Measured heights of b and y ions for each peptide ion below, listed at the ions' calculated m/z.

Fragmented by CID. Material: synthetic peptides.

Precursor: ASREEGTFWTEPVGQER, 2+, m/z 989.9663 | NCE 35
304.162, 1.6 [y_2];
315.178, 6.3 [b_3];
432.220, 4.8 [y_3];
444.220, 7.9 [b_4];
489.242, 6.3 [y_4];
573.263, 25.4 [b_5];
583.267, 3.2 [b_10^2+];
624.804, 1.6 [y_10^2+];
630.284, 6.3 [b_6];
647.789, 3.2 [b_11^2+];
675.328, 3.2 [y_11^2+];
685.363, 100.0 [y_6];
696.315, 4.8 [b_12^2+];
703.839, 42.8 [y_12^2+];
731.332, 4.8 [b_7];
745.849, 3.2 [b_13^2+];
768.360, 3.2 [y_13^2+];
774.360, 4.8 [b_14^2+];
814.405, 11.1 [y_7];
832.881, 11.1 [y_14^2+];
878.400, 17.5 [b_8];
902.910, 11.1 [b_16^2+];
910.932, 19.0 [y_15^2+];
915.453, 23.8 [y_8];
954.448, 20.6 [y_16^2+];
1064.480, 11.1 [b_9];
1101.532, 22.2 [y_9];
1165.527, 12.7 [b_10];
1248.601, 19.0 [y_10];
1294.570, 92.0 [b_11];
1349.648, 6.3 [y_11];
1391.623, 3.2 [b_12];
1406.670, 65.1 [y_12];
1490.691, 9.5 [b_13];
1535.713, 14.3 [y_13];
1547.713, 7.9 [b_14];
1664.755, 14.3 [y_14];
1675.771, 7.9 [b_15];
1804.814, 12.7 [b_16]

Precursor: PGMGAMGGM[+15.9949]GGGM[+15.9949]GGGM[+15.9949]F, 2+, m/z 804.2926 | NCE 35
286.122, 4.4 [b_3];
313.122, 13.3 [y_2];
343.143, 4.4 [b_4];
370.143, 11.1 [y_3];
414.181, 22.2 [b_5];
427.165, 6.7 [y_4];
484.186, 44.4 [y_5];
545.221, 57.8 [b_6];
602.242, 15.6 [b_7];
631.221, 22.2 [y_6];
659.264, 11.1 [b_8];
688.243, 37.8 [y_7];
745.264, 37.8 [y_8];
863.321, 26.7 [b_10];
920.342, 33.3 [b_11];
949.321, 11.1 [y_10];
977.364, 20.0 [b_12];
1006.343, 20.0 [y_11];
1063.364, 93.3 [y_12];
1124.399, 100.0 [b_13];
1181.421, 28.9 [b_14];
1194.405, 37.8 [y_13];
1238.442, 40.0 [b_15];
1265.442, 4.4 [y_14];
1295.464, 24.4 [b_16];
1322.463, 8.9 [y_15];
1442.499, 2.2 [b_17]

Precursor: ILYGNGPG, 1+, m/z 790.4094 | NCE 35
230.114, 1.0 [y_3];
344.156, 9.4 [y_4];
390.239, 3.1 [b_3];
401.178, 15.6 [y_5];
447.260, 6.2 [b_4];
561.303, 38.5 [b_5];
564.241, 100.0 [y_6];
618.325, 46.9 [b_6];
677.325, 4.2 [y_7];
715.377, 2.1 [b_7]

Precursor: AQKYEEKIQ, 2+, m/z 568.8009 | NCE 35
200.103, 15.9 [b_2];
259.153, 3.2 [y_4^2+];
260.160, 9.5 [y_2];
310.656, 1.6 [b_5^2+];
328.198, 7.9 [b_3];
388.255, 12.7 [y_3];
405.206, 4.8 [y_6^2+];
439.224, 14.3 [b_7^2+];
469.253, 100.0 [y_7^2+];
491.261, 49.2 [b_4];
495.766, 12.7 [b_8^2+];
517.298, 23.8 [y_4];
533.282, 34.9 [y_8^2+];
620.304, 14.3 [b_5];
646.341, 28.6 [y_5];
749.346, 9.5 [b_6];
809.404, 81.0 [y_6];
877.441, 11.1 [b_7];
937.499, 28.6 [y_7];
990.525, 33.3 [b_8]

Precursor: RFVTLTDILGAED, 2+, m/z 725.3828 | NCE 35
263.087, 22.0 [y_2];
304.177, 3.0 [b_2];
334.124, 6.0 [y_3];
359.716, 2.0 [b_6^2+];
391.146, 26.0 [y_4];
403.245, 12.0 [b_3];
473.771, 8.0 [b_8^2+];
504.230, 49.0 [y_5];
530.313, 14.0 [b_9^2+];
558.824, 32.0 [b_10^2+];
594.343, 50.0 [b_11^2+];
617.377, 27.0 [b_5];
658.864, 68.0 [b_12^2+];
718.425, 10.0 [b_6];
833.452, 23.0 [b_7];
946.536, 68.0 [b_8];
1047.520, 12.0 [y_10];
1059.620, 100.0 [b_9];
1116.641, 21.0 [b_10];
1187.678, 82.0 [b_11]

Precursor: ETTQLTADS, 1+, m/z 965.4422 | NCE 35
460.204, 4.0 [b_4];
506.246, 6.0 [y_5];
573.288, 28.0 [b_5];
634.304, 8.0 [y_6];
674.336, 27.0 [b_6];
735.352, 8.0 [y_7];
745.373, 68.0 [b_7];
860.400, 100.0 [b_8]

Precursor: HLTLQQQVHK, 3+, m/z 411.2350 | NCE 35
147.113, 27.8 [y_1];
176.603, 2.8 [b_3^2+];
251.150, 66.7 [b_2];
256.153, 2.8 [y_4^2+];
284.172, 22.2 [y_2];
297.174, 38.9 [b_5^2+];
320.182, 8.3 [y_5^2+];
352.198, 38.9 [b_3];
361.203, 22.2 [b_6^2+];
383.240, 38.9 [y_3];
384.212, 16.7 [y_6^2+];
425.233, 11.1 [b_7^2+];
440.754, 5.6 [y_7^2+];
465.282, 77.8 [b_4];
474.767, 5.6 [b_8^2+];
491.277, 100.0 [y_8^2+];
511.299, 41.7 [y_4];
543.296, 97.2 [b_9^2+];
547.819, 83.3 [y_9^2+];
593.341, 47.2 [b_5];
639.357, 50.0 [y_5];
721.399, 11.1 [b_6];
767.416, 8.3 [y_6];
849.458, 8.3 [b_7];
948.526, 16.7 [b_8]

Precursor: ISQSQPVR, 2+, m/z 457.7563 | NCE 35
175.119, 16.0 [y_1];
201.123, 15.0 [b_2];
274.187, 2.0 [y_2];
329.182, 7.0 [b_3];
357.698, 55.0 [y_6^2+];
371.240, 100.0 [y_3];
401.214, 21.0 [y_7^2+];
416.214, 12.0 [b_4];
499.299, 20.0 [y_4];
544.273, 39.0 [b_5];
586.331, 57.0 [y_5];
714.389, 38.0 [y_6];
740.394, 11.0 [b_7];
801.421, 21.0 [y_7]

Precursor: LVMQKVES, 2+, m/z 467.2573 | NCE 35
213.160, 34.0 [b_2];
235.092, 4.0 [y_2];
334.161, 2.0 [y_3];
344.200, 4.0 [b_3];
361.181, 30.0 [y_6^2+];
410.715, 11.0 [y_7^2+];
414.736, 20.0 [b_7^2+];
462.256, 2.0 [y_4];
590.314, 12.0 [y_5];
600.354, 2.0 [b_5];
699.422, 11.0 [b_6];
721.355, 100.0 [y_6];
820.423, 2.0 [y_7];
828.465, 13.0 [b_7]

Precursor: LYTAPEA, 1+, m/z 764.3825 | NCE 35
316.150, 100.0 [y_3];
378.202, 5.0 [b_3];
387.187, 16.0 [y_4];
449.239, 17.0 [b_4];
546.292, 4.0 [b_5];
675.335, 8.0 [b_6]

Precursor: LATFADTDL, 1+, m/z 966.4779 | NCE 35
433.245, 2.0 [b_4];
504.282, 12.0 [b_5];
534.241, 8.0 [y_5];
619.309, 14.0 [b_6];
681.309, 13.0 [y_6];
720.356, 34.0 [b_7];
782.357, 22.0 [y_7];
835.383, 100.0 [b_8];
853.394, 10.0 [y_8]

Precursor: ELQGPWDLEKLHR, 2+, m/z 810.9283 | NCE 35
312.178, 23.3 [y_2];
425.262, 23.3 [y_3];
455.759, 6.7 [y_7^2+];
553.357, 40.0 [y_4];
597.325, 6.7 [y_9^2+];
625.836, 40.0 [y_10^2+];
655.343, 6.7 [b_11^2+];
682.399, 76.7 [y_5];
689.865, 20.0 [y_11^2+];
711.346, 6.7 [b_6];
723.872, 10.0 [b_12^2+];
746.407, 100.0 [y_12^2+];
795.484, 96.7 [y_6];
826.373, 3.3 [b_7];
910.510, 23.3 [y_7];
939.457, 13.3 [b_8];
1068.500, 10.0 [b_9];
1096.590, 6.7 [y_8];
1193.643, 30.0 [y_9];
1196.595, 6.7 [b_10];
1250.664, 50.0 [y_10];
1309.679, 3.3 [b_11];
1378.723, 3.3 [y_11];
1446.738, 16.7 [b_12]

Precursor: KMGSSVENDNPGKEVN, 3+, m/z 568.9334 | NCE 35
232.129, 1.1 [y_2];
322.174, 24.1 [y_6^2+];
361.172, 1.1 [y_3];
379.196, 3.4 [y_7^2+];
404.196, 1.1 [b_4];
474.708, 4.6 [b_9^2+];
491.228, 2.3 [b_5];
493.731, 3.4 [y_9^2+];
531.730, 20.7 [b_10^2+];
546.288, 5.7 [y_5];
558.252, 11.5 [y_10^2+];
590.297, 2.3 [b_6];
643.341, 28.7 [y_6];
672.814, 5.7 [b_13^2+];
719.339, 3.4 [b_7];
737.336, 25.3 [b_14^2+];
757.384, 3.4 [y_7];
786.870, 100.0 [b_15^2+];
788.849, 3.4 [y_15^2+];
948.409, 3.4 [b_9];
1062.452, 6.9 [b_10]

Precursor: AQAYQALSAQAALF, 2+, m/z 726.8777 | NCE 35
271.140, 5.1 [b_3];
279.170, 11.9 [y_2];
350.207, 1.7 [y_3];
421.245, 6.8 [y_4];
434.203, 8.5 [b_4];
549.303, 16.9 [y_5];
562.262, 20.3 [b_5];
620.340, 27.1 [y_6];
633.299, 16.9 [b_6];
707.372, 100.0 [y_7];
746.383, 84.8 [b_7];
820.456, 16.9 [y_8];
833.415, 22.0 [b_8];
891.493, 20.3 [y_9];
904.452, 18.6 [b_9];
1019.552, 11.9 [y_10];
1032.511, 16.9 [b_10];
1103.548, 10.2 [b_11];
1174.585, 49.2 [b_12];
1182.615, 5.1 [y_11];
1287.669, 3.4 [b_13]